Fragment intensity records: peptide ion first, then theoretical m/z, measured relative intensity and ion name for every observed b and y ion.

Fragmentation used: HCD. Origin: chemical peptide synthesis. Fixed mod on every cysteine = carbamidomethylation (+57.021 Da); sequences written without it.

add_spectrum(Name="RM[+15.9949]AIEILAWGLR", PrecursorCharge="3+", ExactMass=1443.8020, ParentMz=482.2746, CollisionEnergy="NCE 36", x=np.array([175.119, 244.636, 266.156, 288.203, 304.144, 345.224, 375.181, 488.265, 531.304, 602.341, 617.308, 715.425, 730.392, 828.509, 843.476, 914.513, 957.552]), height=np.array([23.0, 1.0, 2.0, 5.0, 2.0, 36.0, 9.0, 15.0, 64.0, 100.0, 91.0, 35.0, 55.0, 6.0, 9.0, 4.0, 2.0]), label=["y1", "b4^2+", "y4^2+", "y2", "b2", "y3", "b3", "b4", "y4", "y5", "b5", "y6", "b6", "y7", "b7", "b8", "y8"])

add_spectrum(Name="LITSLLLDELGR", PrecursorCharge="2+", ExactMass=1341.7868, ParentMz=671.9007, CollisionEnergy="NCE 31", x=np.array([227.175, 232.140, 328.223, 415.255, 474.267, 528.339, 589.294, 702.378, 815.462, 928.546, 1015.578, 1116.626]), height=np.array([58.0, 8.0, 8.0, 17.0, 19.0, 10.0, 36.0, 61.0, 85.0, 27.0, 40.0, 100.0]), label=["b2", "y2", "b3", "b4", "y4", "b5", "y5", "y6", "y7", "y8", "y9", "y10"])

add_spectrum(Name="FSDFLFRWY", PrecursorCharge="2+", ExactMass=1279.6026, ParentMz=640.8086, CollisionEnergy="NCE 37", x=np.array([182.081, 235.108, 350.135, 368.160, 497.203, 524.262, 610.287, 671.330, 784.414, 913.457, 931.482, 1046.509, 1133.542]), height=np.array([5.0, 48.0, 64.0, 14.0, 3.0, 31.0, 3.0, 100.0, 87.0, 13.0, 98.0, 84.0, 74.0]), label=["y1", "b2", "b3", "y2", "b4", "y3", "b5", "y4", "y5", "b7", "y6", "y7", "y8"])

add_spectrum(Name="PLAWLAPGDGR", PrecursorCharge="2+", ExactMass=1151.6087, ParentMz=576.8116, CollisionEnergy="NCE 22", x=np.array([211.144, 232.140, 282.181, 468.261, 501.242, 572.279, 581.345, 652.382, 685.363, 871.442, 921.483, 942.479]), height=np.array([32.0, 12.0, 40.0, 32.0, 80.0, 100.0, 56.0, 56.0, 56.0, 36.0, 8.0, 60.0]), label=["b2", "y2", "b3", "b4", "y5", "y6", "b5", "b6", "y7", "y8", "b9", "y9"])

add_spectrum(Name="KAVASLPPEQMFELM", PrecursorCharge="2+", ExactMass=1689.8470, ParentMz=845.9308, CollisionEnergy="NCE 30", x=np.array([150.058, 200.139, 263.142, 299.208, 334.211, 370.245, 382.737, 392.185, 447.258, 457.277, 511.287, 539.253, 570.361, 576.808, 650.342, 667.414, 714.863, 771.405, 893.509, 1021.568, 1024.448, 1121.501, 1152.608, 1234.585, 1299.677, 1428.719]), height=np.array([17.0, 2.0, 34.0, 10.0, 1.0, 8.0, 1.0, 3.0, 3.0, 8.0, 28.0, 2.0, 100.0, 21.0, 9.0, 8.0, 11.0, 3.0, 11.0, 23.0, 4.0, 61.0, 20.0, 1.0, 8.0, 9.0]), label=["y1", "b2", "y2", "b3", "b7^2+", "b4", "b8^2+", "y3", "b9^2+", "b5", "b10^2+", "y4", "b6", "b11^2+", "b12^2+", "b7", "b13^2+", "b14^2+", "b9", "b10", "y8", "y9", "b11", "y10", "b12", "b13"])